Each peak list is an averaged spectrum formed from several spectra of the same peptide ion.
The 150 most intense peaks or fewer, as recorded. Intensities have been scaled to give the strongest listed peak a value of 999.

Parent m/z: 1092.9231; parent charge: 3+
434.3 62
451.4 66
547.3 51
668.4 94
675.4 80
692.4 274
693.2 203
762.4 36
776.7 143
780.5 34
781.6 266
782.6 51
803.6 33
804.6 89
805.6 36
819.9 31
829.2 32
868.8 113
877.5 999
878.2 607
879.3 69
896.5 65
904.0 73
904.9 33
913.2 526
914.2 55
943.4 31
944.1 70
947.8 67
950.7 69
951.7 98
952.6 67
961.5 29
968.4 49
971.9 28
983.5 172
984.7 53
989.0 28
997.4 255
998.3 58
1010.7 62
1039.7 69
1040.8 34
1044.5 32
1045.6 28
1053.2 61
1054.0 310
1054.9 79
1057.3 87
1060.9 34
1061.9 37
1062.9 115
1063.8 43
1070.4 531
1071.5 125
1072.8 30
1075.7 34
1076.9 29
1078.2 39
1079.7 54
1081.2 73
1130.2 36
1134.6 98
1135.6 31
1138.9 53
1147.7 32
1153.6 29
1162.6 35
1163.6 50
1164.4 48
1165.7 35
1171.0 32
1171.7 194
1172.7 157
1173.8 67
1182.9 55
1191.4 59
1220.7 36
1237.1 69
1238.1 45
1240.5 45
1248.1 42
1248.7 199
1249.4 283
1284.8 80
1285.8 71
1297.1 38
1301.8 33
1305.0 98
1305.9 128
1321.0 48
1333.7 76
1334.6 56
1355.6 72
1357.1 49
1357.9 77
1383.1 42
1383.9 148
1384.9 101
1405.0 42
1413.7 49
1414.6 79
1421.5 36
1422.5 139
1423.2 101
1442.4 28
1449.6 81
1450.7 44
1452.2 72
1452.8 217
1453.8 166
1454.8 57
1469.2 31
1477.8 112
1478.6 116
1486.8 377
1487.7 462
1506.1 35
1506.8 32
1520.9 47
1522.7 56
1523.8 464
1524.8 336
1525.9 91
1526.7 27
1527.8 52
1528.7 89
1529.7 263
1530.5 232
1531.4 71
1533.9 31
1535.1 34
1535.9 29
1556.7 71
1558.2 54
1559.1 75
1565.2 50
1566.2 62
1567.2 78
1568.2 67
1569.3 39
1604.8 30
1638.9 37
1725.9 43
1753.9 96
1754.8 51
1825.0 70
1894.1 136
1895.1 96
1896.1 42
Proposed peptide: (+304.21)-ELQEFK(+304.21)PASDAPAITSSDLGC(+57.02)K(+304.21) [0.99]
Mods: an iTRAQ 8-plex tag on the N-terminus, an iTRAQ 8-plex tag on K6, carbamidomethylation on C21 and an iTRAQ 8-plex tag on K22; Formula: C122[13C]21H234N35[15N]3O46S; Share of listed intensity explained: 47%; Species: Arabidopsis thaliana; Order not fixed by the main ion series: P7-A8, S9-D10, P12-A13, G20-C21
Ions assigned: 877.5 [b10^2]; 1070.4 [y7]; 913.2 [b11^2]; 1523.8 [y12]; 1524.8 [y12 13C]; 1054.0 [b14^2]; 692.4 [b6^2]; 781.6 [y4]; 997.4 [b13^2]; 1452.8 [y11]; 1248.7 [b18^2]; 1171.7 [y8]; 983.5 [y6]; 1453.8 [y11 13C]; 1172.7 [y8 13C]; 1383.9 [b6]; 776.7 [b8^2]; 1422.5 [y21^2]; 1894.1 [y16]; 1071.5 [y7 13C]; 1384.9 [b6 13C]; 951.7 [b5]; 1753.9 [b10]; 1895.1 [y16 13C]; 668.4 [y3]; 804.6 [b4]; 675.4 [b3]; 1284.8 [y9]; 1285.8 [y9 13C]; 1825.0 [b11]; 952.6 [b5 13C]; 451.4 [y1]; 896.5 [y5]; 984.7 [y6 13C]; 782.6 [y4 13C]; 1754.8 [b10 13C]; 547.3 [b2]; 1725.9 [y14]; 805.6 [b4 13C]; 1301.8 [y19^2]

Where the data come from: The sample was obtained from Arabidopsis thaliana. The data were collected using CID fragmentation. Fragment tolerance: 0.5 m/z.